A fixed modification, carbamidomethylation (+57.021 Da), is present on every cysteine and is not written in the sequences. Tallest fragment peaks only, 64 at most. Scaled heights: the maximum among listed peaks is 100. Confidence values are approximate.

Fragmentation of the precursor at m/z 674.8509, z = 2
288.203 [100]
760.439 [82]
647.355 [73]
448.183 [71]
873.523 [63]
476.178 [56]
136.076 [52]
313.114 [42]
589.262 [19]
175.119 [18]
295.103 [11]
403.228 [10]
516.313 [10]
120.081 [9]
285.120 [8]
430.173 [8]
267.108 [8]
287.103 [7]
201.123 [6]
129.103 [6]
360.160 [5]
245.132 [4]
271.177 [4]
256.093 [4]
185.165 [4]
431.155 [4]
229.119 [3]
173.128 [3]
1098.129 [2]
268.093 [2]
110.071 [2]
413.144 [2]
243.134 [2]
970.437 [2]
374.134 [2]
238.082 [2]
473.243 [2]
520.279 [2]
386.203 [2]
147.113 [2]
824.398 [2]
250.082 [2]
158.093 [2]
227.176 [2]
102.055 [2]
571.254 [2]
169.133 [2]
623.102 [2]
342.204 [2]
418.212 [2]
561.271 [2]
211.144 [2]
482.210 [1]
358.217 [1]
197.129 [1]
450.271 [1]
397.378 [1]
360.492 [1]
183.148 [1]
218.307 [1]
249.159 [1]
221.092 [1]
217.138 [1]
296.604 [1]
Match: [-17.0265]-QGSGYLIMLDIR (confident)
PTMs: cyclisation to pyroglutamate on the N-terminus; Formula: C60H97N15O18S; Calculated mass: 1347.6857 Da; Bond coverage: 9 of 11; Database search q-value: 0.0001; From protein: Chemotaxis protein CheW (cheW, A0A0B7GQA5); Residues: 132-143; Precursor neutral mass: 1347.687 Da; Order not fixed by the main ion series: Q1-S3
Explained peaks: 136.076: Y immonium, 158.093: y1-NH3, 175.119: y1, 201.123: internal-LD-CO, 217.138: internal-IM-CO, 221.092: internal-GY, 227.176: internal-LI, 229.119: internal-LD, 238.082: b3-H2O, 245.132: internal-IM, 256.093: b3, 271.177: y2-NH3, 285.120: a4, 288.203: y2, 295.103: b4-H2O, 313.114: b4, 342.204: internal-LDI, 358.217: internal-LIM, 360.160: internal-MLD, 386.203: y3-NH3, 403.228: y3, 448.183: a5, 473.243: internal-IMLD, 476.178: b5, 516.313: y4, 561.271: a6, 571.254: b6-H2O, 589.262: b6, 647.355: y5, 760.439: y6, 873.523: y7

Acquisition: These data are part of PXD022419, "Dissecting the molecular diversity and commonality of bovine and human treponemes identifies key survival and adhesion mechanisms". Recorded for this sample: organism: Treponema phagedenis; material: cell pellet. The proteins underwent trypsin digestion. Mass spectrometer: Q Exactive.